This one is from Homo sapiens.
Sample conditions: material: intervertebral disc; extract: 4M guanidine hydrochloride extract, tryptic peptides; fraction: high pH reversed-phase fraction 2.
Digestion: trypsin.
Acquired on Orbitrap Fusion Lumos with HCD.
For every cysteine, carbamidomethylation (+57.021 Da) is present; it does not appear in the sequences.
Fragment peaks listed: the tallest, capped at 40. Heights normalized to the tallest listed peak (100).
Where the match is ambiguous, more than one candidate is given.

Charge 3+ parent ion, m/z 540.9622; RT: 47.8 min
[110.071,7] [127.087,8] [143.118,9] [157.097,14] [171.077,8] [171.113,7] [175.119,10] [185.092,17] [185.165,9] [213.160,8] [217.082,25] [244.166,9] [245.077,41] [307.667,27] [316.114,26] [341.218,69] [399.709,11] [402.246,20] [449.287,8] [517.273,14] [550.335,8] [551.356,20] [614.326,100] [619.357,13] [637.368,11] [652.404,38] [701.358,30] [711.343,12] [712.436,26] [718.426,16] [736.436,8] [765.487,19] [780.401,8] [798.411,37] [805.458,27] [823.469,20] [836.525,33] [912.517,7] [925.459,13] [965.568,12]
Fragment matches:
175.119: y1
402.246: y3
517.273: y4
614.326: y5
307.667: y5^2
701.358: y6
798.411: y7
399.709: y7^2
213.160: b2
449.287: b4
550.335: b5
637.368: b6
736.436: b7
823.469: b8
780.401: y7-H2O
619.357: b6-H2O
718.426: b7-H2O
805.458: b8-H2O
185.165: a2
157.097: SP-CO internal
185.092: SP internal
110.071: imm(H)
Best candidate: VLVHTSVSPSPDNLR (confidence 0.99)
Modified residues: none
Calculated monoisotopic mass: 1619.8631 Da
Error: +1.0 ppm
Matched intensity: 52%
Bonds covered: 11 of 14